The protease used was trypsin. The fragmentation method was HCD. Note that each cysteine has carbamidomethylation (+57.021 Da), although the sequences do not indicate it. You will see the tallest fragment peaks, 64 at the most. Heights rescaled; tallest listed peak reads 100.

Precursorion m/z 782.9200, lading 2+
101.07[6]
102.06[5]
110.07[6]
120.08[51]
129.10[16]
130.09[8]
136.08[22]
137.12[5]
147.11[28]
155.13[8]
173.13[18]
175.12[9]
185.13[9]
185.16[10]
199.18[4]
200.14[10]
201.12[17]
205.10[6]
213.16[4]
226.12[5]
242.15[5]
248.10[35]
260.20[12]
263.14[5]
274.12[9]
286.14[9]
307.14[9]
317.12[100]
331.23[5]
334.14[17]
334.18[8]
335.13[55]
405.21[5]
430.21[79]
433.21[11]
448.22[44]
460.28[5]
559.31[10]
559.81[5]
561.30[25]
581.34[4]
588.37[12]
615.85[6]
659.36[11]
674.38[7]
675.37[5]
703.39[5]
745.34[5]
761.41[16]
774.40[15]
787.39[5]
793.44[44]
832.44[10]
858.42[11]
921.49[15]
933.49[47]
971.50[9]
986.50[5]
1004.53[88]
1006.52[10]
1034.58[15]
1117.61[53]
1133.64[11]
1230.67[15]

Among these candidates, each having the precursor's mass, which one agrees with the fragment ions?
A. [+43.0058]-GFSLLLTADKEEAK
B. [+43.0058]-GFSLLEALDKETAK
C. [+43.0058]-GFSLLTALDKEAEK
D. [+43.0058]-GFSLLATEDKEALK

Option D. Count the b and y ions that match: 11 for A, 10 for B, 11 for C and 17 for D.

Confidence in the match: near certain
Peak assignments: 102.06: immonium E; 120.08: immonium F; 129.10: y1-H2O; 130.09: y1-NH3; 147.11: y1; 173.13: internal-SL-CO; 185.13: internal-LA; 201.12: internal-SL; 248.10: b2; 260.20: y2; 307.14: a3; 317.12: b3-H2O; 331.23: y3; 335.13: b3; 430.21: b4-H2O; 448.22: b4; 460.28: y4; 559.31: y10(2+); 561.30: b5; 588.37: y5; 615.85: y11(2+); 659.36: y12(2+); 703.39: y6; 774.40: prec-NH3(2+); 832.44: y7; 933.49: y8; 1004.53: y9; 1117.61: y10